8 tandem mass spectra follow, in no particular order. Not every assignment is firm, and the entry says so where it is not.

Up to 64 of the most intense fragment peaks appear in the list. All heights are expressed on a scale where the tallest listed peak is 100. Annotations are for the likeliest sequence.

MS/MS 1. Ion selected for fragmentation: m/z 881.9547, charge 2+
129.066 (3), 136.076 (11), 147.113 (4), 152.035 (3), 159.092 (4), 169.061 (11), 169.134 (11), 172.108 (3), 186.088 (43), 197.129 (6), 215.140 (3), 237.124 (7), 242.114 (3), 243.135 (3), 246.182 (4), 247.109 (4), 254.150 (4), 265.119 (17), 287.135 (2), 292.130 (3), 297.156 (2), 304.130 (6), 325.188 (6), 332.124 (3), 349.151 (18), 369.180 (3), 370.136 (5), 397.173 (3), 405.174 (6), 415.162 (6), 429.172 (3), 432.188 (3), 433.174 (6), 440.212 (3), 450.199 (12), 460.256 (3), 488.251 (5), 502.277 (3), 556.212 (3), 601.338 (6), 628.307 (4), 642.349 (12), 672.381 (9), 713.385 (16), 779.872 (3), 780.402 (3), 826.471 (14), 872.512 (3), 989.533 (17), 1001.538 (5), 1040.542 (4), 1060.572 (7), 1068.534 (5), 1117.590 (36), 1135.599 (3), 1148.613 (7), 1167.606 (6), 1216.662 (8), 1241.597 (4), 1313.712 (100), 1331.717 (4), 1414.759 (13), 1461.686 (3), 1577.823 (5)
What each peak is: 129.066 -> internal GA; 136.076 -> immonium Y; 147.113 -> y1; 169.061 -> b2-NH3; 169.134 -> internal PV-CO; 186.088 -> b2; 197.129 -> internal PV; 215.140 -> internal EI-CO; 237.124 -> internal YT-CO; 243.135 -> internal EI; 246.182 -> y2; 247.109 -> internal YT-H2O; 254.150 -> internal PVG; 265.119 -> internal YT; 292.130 -> internal QY; 325.188 -> internal PVGA; 332.124 -> b3-NH3; 349.151 -> b3; 397.173 -> internal GD[Dehydrated]EI; 432.188 -> b4-H2O; 433.174 -> b4-NH3; 450.199 -> b4; 488.251 -> internal PVGAY; 601.338 -> internal PVGAYL; 628.307 -> b6-H2O; 642.349 -> y6; 713.385 -> y7; 826.471 -> y8; 989.533 -> y9; 1060.572 -> y10; 1117.590 -> y11; 1216.662 -> y12; 1313.712 -> y13; 1414.759 -> y14; 1577.823 -> y15
What it could be:
  GQYTPVGAYLAGD[Dehydrated]EIVK: moderate
  GQYTPVGAYLAGDE[Dehydrated]IVK: very weak
Protein's organism: Sordaria macrospora

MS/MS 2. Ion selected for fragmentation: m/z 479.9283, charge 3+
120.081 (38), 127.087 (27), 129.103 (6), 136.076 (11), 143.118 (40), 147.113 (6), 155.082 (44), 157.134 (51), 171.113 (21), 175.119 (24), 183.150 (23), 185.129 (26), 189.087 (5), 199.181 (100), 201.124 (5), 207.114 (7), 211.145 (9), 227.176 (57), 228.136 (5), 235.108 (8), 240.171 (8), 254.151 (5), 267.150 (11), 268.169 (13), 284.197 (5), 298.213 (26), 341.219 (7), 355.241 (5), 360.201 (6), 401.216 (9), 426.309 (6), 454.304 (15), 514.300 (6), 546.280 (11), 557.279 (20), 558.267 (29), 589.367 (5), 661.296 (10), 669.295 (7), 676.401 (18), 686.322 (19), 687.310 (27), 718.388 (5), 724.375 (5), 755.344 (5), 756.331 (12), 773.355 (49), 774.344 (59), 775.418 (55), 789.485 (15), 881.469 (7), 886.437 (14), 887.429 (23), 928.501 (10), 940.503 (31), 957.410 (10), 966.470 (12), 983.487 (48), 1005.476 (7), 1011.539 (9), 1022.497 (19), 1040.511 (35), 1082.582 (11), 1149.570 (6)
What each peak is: 175.119 -> y1; 199.181 -> a2; 227.176 -> b2; 228.136 -> internal AVG; 254.151 -> internal VGP; 268.169 -> internal GPL; 284.197 -> internal LAV; 298.213 -> b3; 341.219 -> internal LAVG; 360.201 -> y3; 426.309 -> a5; 454.304 -> b5; 558.267 -> y5; 669.295 -> y6-H2O; 687.310 -> y6; 756.331 -> y7-H2O; 774.344 -> y7; 887.429 -> y8; 966.470 -> y9-H2O
What it could be:
  LLAVGPLSEN[Ammonia-loss]TGQR: moderate

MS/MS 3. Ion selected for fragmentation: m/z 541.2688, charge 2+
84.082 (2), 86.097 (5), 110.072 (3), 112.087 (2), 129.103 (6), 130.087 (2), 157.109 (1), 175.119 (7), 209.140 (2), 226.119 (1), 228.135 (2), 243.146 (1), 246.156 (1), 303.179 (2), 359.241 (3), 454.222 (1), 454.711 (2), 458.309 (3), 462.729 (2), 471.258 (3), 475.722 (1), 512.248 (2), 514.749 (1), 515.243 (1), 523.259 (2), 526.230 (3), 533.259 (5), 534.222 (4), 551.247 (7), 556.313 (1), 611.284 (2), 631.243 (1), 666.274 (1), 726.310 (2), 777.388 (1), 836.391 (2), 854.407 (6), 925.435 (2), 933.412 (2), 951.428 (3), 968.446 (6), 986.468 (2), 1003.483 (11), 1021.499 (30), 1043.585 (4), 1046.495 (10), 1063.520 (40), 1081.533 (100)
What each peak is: 84.082 -> immonium K-NH3; 86.097 -> immonium L/I; 112.087 -> immonium R-NH3; 157.109 -> y1-H2O; 175.119 -> y1; 228.135 -> b2; 246.156 -> y2; 359.241 -> y3; 458.309 -> y4; 471.258 -> b4; 475.722 -> y8-H2O++; 611.284 -> y5; 726.310 -> y6; 836.391 -> b7; 854.407 -> y7; 951.428 -> y8-NH3; 968.446 -> y8; 1081.533 -> prec
What it could be:
  LNKDDVLAR with a calcium ion in place of two protons (+37.947 Da) (unlocalised): strong
Protein's organism: Sordaria macrospora

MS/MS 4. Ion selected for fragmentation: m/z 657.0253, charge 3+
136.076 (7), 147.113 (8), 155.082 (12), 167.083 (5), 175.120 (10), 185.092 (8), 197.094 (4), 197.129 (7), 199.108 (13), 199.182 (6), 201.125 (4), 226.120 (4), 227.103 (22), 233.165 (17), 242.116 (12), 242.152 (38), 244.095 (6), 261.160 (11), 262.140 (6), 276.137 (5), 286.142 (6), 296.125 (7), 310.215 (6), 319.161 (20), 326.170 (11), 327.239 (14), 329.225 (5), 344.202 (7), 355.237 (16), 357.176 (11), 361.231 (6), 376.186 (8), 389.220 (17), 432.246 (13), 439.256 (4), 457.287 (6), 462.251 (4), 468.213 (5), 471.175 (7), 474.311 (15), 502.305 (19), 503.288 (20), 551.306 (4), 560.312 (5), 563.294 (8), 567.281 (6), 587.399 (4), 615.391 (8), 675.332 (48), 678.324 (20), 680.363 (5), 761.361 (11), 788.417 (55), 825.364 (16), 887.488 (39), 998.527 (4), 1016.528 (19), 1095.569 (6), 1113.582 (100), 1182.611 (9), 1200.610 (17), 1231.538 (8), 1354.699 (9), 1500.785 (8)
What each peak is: 147.113 -> y1; 155.082 -> internal GP; 167.083 -> internal PS-H2O; 185.092 -> internal PS; 199.108 -> internal PE-CO; 227.103 -> internal PE; 233.165 -> internal IF-CO; 242.116 -> internal GPS; 242.152 -> b3; 244.095 -> internal D[Carbamidomethyl]A; 261.160 -> internal IF; 262.140 -> y2; 286.142 -> internal ID[Carbamidomethyl]; 319.161 -> y3; 326.170 -> internal PEV; 327.239 -> a4; 355.237 -> b4; 357.176 -> internal ID[Carbamidomethyl]A; 432.246 -> y4; 439.256 -> internal PEVI; 474.311 -> a5; 502.305 -> b5; 503.288 -> y5; 615.391 -> b6; 675.332 -> y6; 788.417 -> y7; 887.488 -> y8; 998.527 -> y9-H2O; 1016.528 -> y9; 1095.569 -> y10-H2O; 1113.582 -> y10; 1182.611 -> y11-H2O; 1200.610 -> y11; 1354.699 -> y13
What it could be:
  AGLIFIGPSPEVID[Carbamidomethyl]ALGDK: moderate

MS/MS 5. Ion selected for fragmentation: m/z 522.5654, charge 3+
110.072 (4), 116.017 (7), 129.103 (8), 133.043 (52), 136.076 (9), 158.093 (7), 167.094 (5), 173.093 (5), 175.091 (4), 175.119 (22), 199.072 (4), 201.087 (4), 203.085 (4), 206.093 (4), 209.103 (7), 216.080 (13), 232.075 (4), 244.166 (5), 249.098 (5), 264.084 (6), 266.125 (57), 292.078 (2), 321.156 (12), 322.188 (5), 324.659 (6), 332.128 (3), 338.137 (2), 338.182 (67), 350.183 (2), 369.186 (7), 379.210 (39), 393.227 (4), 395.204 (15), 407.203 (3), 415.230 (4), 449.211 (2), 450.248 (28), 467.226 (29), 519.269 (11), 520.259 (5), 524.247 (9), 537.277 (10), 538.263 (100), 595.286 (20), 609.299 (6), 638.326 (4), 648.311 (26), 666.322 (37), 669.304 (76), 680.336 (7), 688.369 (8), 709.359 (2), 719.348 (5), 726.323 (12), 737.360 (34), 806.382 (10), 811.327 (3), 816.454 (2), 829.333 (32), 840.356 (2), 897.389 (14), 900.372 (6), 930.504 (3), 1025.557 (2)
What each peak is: 110.072 -> immonium H; 133.043 -> immonium C(cam); 136.076 -> immonium Y; 158.093 -> y1-NH3; 173.093 -> internal EA-CO; 175.091 -> internal MA-CO; 175.119 -> y1; 201.087 -> internal EA; 203.085 -> internal MA; 232.075 -> internal AC[Carbamidomethyl]; 264.084 -> internal C[Carbamidomethyl]M-CO; 266.125 -> b2; 292.078 -> internal C[Carbamidomethyl]M; 321.156 -> y2-NH3; 322.188 -> internal HIA; 324.659 -> b6-H2O++; 332.128 -> internal MAE; 338.182 -> y2; 369.186 -> b7++; 379.210 -> b3; 449.211 -> y3-H2O; 450.248 -> b4; 467.226 -> y3; 519.269 -> b5-H2O; 537.277 -> b5; 538.263 -> y4; 638.326 -> a6; 648.311 -> b6-H2O; 666.322 -> b6; 669.304 -> y5; 719.348 -> b7-H2O; 737.360 -> b7; 811.327 -> y6-H2O; 829.333 -> y6; 897.389 -> b8; 900.372 -> y7
What it could be:
  [Carbamidomethyl]-AHIASEAC[Carbamidomethyl]MAEYR: weak
  AH[Carbamidomethyl]IASEAC[Carbamidomethyl]MAEYR: very weak

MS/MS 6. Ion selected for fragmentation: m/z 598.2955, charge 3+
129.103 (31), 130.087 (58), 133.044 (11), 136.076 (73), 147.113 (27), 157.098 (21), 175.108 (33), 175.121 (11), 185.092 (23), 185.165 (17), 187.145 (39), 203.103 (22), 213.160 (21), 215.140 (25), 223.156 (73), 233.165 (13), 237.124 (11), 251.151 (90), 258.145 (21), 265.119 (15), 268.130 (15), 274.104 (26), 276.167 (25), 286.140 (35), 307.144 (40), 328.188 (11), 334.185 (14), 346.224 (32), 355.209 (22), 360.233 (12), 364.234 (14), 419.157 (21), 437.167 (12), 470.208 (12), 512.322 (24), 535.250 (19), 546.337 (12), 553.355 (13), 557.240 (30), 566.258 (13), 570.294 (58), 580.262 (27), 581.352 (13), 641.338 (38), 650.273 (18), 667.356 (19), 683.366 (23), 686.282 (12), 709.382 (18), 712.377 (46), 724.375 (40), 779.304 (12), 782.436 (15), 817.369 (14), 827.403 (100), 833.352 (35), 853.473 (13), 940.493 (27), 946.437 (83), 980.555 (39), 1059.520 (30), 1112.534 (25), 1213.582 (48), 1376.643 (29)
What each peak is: 129.103 -> y1-H2O; 130.087 -> y1-NH3; 136.076 -> immonium Y; 147.113 -> y1; 175.108 -> a2; 185.092 -> b2-H2O; 203.103 -> b2; 286.140 -> b3-H2O; 355.209 -> y3; 419.157 -> internal YTD[Carbamidomethyl]-H2O; 437.167 -> internal YTD[Carbamidomethyl]; 641.338 -> y6; 712.377 -> y7; 827.403 -> y8; 940.493 -> y9; 1112.534 -> y10; 1213.582 -> y11; 1376.643 -> y12
What it could be:
  TTTLYTD[Carbamidomethyl]IDAASQHAK: strong
Explained intensity: 37%
Protein's organism: Sordaria macrospora

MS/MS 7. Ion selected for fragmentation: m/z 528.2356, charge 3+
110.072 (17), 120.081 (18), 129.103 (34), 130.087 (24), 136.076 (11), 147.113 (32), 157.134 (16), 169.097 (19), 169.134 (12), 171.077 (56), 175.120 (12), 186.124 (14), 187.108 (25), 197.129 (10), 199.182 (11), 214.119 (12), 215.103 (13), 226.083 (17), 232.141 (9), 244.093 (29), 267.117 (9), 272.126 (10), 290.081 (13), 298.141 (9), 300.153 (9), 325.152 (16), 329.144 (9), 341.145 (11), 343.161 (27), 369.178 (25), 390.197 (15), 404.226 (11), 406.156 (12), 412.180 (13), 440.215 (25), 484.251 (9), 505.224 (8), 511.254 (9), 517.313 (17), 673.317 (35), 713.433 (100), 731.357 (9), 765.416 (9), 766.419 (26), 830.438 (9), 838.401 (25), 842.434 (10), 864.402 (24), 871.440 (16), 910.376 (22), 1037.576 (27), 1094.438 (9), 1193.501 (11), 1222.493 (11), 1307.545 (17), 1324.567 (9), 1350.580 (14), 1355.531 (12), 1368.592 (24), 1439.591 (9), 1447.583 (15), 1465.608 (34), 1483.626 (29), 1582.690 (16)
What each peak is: 129.103 -> y1-H2O; 130.087 -> y1-NH3; 147.113 -> y1; 187.108 -> a2; 215.103 -> b2; 298.141 -> b3-H2O; 390.197 -> y3; 505.224 -> y4; 673.317 -> y6; 910.376 -> b8; 1193.501 -> b11; 1307.545 -> b12; 1350.580 -> y12-H2O; 1368.592 -> y12; 1465.608 -> y13-H2O; 1483.626 -> y13; 1582.690 -> prec
What it could be:
  VDTTLVQDPADNEK with a calcium ion in place of two protons (+37.947 Da); the site is not settled: strong
Protein's organism: Sordaria macrospora

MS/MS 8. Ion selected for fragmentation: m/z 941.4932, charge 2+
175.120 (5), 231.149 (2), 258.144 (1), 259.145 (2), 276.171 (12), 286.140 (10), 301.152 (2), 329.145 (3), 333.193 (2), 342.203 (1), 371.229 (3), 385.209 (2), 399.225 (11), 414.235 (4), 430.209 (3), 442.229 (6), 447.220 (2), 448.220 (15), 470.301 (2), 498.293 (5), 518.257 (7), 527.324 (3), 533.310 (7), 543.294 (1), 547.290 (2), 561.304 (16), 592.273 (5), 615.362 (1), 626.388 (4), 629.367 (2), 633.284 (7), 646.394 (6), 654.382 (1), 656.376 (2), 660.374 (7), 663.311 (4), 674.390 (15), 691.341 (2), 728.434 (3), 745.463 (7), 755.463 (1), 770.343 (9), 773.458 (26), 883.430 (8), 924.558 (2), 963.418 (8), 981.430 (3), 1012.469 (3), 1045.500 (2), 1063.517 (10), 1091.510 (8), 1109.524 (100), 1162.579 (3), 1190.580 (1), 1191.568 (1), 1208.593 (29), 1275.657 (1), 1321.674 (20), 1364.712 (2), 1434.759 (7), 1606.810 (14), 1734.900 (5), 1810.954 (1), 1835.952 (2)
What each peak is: 258.144 -> y2-NH3; 259.145 -> b2-NH3; 276.171 -> b2; 286.140 -> internal GDI; 301.152 -> internal KGD; 333.193 -> b3; 342.203 -> internal DII; 399.225 -> internal GDII; 414.235 -> internal KGDI; 430.209 -> b4-H2O; 447.220 -> y4; 448.220 -> b4; 518.257 -> y5; 533.310 -> a5; 543.294 -> b5-H2O; 561.304 -> b5; 592.273 -> internal PELHD; 633.284 -> y6; 646.394 -> a6; 656.376 -> b6-H2O; 663.311 -> internal PELHDA; 674.390 -> b6; 745.463 -> a7; 770.343 -> y7; 773.458 -> b7; 883.430 -> y8; 1012.469 -> y9; 1091.510 -> y10-H2O; 1109.524 -> y10; 1190.580 -> y11-H2O; 1191.568 -> y11-NH3; 1208.593 -> y11; 1321.674 -> y12; 1364.712 -> b12; 1434.759 -> y13; 1606.810 -> y15; 1734.900 -> y16
What it could be:
  FKGDIIVPELHDAS[Formyl]GQK: strong
Explained intensity: 81%
Protein's organism: Sordaria macrospora

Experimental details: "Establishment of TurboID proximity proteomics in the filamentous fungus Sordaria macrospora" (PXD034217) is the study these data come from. The sample analysed here came from Sordaria macrospora. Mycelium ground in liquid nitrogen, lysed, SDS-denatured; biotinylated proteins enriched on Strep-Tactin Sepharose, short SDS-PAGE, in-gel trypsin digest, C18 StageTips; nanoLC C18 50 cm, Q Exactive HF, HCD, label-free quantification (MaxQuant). Proteins were subjected to digestion with trypsin. Analysis was carried out on Q Exactive HF. These are deconvoluted peaks, so an ion of higher charge, the precursor included, can appear at its 1+ m/z.